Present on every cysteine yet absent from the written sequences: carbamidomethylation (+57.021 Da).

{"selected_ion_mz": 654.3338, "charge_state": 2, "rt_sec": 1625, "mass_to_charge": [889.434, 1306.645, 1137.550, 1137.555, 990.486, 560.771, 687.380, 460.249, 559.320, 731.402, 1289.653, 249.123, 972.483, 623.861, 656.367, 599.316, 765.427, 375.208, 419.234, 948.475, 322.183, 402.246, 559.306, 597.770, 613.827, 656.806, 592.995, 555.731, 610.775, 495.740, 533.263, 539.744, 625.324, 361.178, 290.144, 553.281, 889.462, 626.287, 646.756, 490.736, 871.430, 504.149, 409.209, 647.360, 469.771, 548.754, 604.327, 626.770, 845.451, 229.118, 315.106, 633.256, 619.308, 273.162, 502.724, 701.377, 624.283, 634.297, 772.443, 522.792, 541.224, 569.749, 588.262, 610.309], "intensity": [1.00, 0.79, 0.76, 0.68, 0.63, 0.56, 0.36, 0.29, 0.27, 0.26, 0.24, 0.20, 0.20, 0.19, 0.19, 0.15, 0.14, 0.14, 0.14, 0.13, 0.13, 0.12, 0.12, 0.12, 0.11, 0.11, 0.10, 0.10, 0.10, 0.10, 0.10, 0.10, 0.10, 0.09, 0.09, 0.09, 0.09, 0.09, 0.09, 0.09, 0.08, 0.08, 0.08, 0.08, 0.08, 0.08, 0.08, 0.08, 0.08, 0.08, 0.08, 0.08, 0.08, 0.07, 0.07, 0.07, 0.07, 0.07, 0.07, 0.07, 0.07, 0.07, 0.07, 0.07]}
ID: AVFTN[+0.9840]SQVVADR, highly likely, 90%
Mods: deamidation on N5 | Elemental formula: C56H90N16O20 | Intensity explained: 43% | Bond coverage: 8 of 11 | Protein: Glycosyltransferase (CCNA_01065, A0A0H3C5G2) | Protein's organism: Caulobacter vibrioides | Measured neutral mass: 1306.653 Da
Peak assignments: {"internal FT": 249.123, "y(2)": 290.144, "y(3)": 361.178, "b(4)": 419.234, "y(4)": 460.249, "y(9)++": 495.740, "y(5)": 559.320, "y(10)-NH3++": 560.771, "y(11)-NH3++": 610.309, "y(6)": 687.380, "y(8)-H2O": 871.430, "y(8)": 889.434, "y(9)-H2O": 972.483, "y(9)": 990.486, "y(10)": 1137.555}

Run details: Source organism: Caulobacter vibrioides NA1000. The sample: strain: NA1000; medium: PYE. Digestion protease: trypsin. The peptides were measured on timsTOF Pro.